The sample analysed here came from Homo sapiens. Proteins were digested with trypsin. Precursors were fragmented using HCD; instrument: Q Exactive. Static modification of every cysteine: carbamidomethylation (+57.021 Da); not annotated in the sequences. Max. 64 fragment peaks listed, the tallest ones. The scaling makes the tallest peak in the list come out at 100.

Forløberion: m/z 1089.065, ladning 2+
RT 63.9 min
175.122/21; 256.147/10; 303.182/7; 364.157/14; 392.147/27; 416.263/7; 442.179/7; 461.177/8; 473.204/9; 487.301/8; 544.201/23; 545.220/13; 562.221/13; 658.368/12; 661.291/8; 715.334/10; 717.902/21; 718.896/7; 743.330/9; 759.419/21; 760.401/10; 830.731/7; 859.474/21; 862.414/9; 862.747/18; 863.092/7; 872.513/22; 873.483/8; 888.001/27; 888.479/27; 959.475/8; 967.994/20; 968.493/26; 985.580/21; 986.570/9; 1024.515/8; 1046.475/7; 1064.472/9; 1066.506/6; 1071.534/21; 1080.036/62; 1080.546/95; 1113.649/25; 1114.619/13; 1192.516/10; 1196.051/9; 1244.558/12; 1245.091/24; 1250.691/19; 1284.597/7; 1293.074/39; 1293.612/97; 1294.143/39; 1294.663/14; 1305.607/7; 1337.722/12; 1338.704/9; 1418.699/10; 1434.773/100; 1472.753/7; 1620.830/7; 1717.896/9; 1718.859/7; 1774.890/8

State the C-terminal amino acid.
R (arginine).

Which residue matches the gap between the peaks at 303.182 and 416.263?
With a residue mass of 113.084, leucine or isoleucine (L/I) matches the gap of 113.081.

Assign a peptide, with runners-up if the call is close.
{"ELCGPWPSHQLLTNQLQR": 0.99}

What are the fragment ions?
[(175.122, "y1"), (303.182, "y2"), (416.263, "y3"), (658.368, "y5"), (759.419, "y6"), (872.513, "y7"), (985.580, "y8"), (1113.649, "y9"), (1250.691, "y10"), (1337.722, "y11"), (1434.773, "y12"), (717.902, "y12^2"), (1620.830, "y13"), (1717.896, "y14"), (859.474, "y14^2"), (967.994, "y16^2"), (1024.515, "y17^2"), (743.330, "b6"), (1064.472, "b9"), (1192.516, "b10"), (1305.607, "b11"), (1418.699, "b12"), (959.475, "y16-17^2"), (442.179, "b4-18"), (1046.475, "b9-18"), (1080.036, "prec-18^2"), (1080.546, "prec-17^2"), (968.493, "y16^2 isotope")]

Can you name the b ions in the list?
b6, b9, b10, b11 and b12.

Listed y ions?
y1, y2, y3, y5, y6, y7, y8, y9, y10, y11, y12, y13, y14, y16 and y17.

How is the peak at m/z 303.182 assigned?
m/z 303.182 corresponds to y2, i.e. the last 2 residues (QR), charge 1+.